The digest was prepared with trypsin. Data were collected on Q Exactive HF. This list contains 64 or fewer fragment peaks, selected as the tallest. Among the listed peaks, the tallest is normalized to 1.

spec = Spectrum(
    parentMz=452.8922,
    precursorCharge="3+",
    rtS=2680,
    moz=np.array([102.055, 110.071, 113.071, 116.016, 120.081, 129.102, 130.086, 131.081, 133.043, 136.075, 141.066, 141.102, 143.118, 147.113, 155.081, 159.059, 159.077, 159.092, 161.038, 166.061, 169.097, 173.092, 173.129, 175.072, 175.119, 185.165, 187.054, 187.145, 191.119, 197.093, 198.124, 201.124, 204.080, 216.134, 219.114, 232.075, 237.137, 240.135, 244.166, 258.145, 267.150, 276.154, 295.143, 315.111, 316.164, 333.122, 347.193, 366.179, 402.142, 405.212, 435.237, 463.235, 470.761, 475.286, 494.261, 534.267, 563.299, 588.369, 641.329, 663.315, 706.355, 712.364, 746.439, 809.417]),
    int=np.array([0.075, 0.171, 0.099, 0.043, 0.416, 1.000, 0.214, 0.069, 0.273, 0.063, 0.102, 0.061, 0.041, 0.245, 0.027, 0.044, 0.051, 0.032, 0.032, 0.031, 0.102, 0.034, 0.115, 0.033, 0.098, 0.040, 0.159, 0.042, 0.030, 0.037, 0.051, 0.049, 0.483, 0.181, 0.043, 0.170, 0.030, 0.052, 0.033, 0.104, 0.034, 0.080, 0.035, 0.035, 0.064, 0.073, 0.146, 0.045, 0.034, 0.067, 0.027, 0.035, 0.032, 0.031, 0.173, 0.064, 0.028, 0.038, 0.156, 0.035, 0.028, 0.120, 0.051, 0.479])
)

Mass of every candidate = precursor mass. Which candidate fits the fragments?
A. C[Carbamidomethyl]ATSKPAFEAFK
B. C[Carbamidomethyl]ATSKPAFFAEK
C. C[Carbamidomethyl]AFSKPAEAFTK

The peptide is C[Carbamidomethyl]ATSKPAFFAEK (B). A count of matched b and y ions gives 9 for A, 11 for B and 3 for C.

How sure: 99%
Fragment assignments: imm. E = 102.055; imm. F = 120.081; y1-H2O = 129.102; y1-NH3 = 130.086; a1 = 133.043; int(PA-CO) = 141.102; y1 = 147.113; int(AT-H2O) = 155.081; int(PA) = 169.097; int(AT) = 173.092; int(AF-CO) = 191.119; int(SK-H2O) = 198.124; a2 = 204.080; int(SK) = 216.134; int(AF) = 219.114; b2 = 232.075; y2-H2O = 258.145; int(FF-CO) = 267.150; y2 = 276.154; int(FF) = 295.143; b3-H2O = 315.111; int(PAF) = 316.164; b3 = 333.122; y3 = 347.193; int(AFF) = 366.179; b4-H2O = 402.142; y7^2+ = 405.212; int(PAFF) = 463.235; y4 = 494.261; int(PAFFA) = 534.267; y10^2+ = 563.299; y5 = 641.329; int(PAFFAE) = 663.315; y6 = 712.364; y7 = 809.417